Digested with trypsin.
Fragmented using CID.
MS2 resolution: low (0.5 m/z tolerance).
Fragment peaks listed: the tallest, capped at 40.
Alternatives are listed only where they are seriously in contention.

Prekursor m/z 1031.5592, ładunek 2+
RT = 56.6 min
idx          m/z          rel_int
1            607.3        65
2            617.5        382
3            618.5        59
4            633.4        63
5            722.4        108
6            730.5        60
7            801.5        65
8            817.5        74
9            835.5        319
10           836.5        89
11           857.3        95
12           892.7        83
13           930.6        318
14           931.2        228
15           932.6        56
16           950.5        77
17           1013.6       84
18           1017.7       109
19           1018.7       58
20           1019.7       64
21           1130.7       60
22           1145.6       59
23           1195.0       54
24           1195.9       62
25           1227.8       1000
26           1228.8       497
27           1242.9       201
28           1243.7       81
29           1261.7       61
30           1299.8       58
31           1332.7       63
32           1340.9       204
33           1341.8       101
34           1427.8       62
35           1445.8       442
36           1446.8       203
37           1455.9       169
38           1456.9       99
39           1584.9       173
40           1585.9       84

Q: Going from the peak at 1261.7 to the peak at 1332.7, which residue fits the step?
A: The difference is 71.0, which corresponds to alanine (A), residue mass 71.0.

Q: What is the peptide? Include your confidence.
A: SDFKEDLPLSEAIPFIIK - very high

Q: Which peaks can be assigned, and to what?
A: b5 at 607.3; y5 at 617.5; y5 iso1 at 618.5; b6 at 722.4; y6 at 730.5; y7 at 801.5; b7-18 at 817.5; b7 at 835.5; b7 iso1 at 836.5; y15^2 at 857.3; y8 at 930.6; b8 at 932.6; y9 at 1017.7; y9 iso1 at 1018.7; y10 at 1130.7; y11 at 1227.8; y11 iso1 at 1228.8; b11 at 1261.7; b12 at 1332.7; y12 at 1340.9; y12 iso1 at 1341.8; b13-18 at 1427.8; b13 at 1445.8; b13 iso1 at 1446.8; y13 at 1455.9; y13 iso1 at 1456.9; y14 at 1584.9; y14 iso1 at 1585.9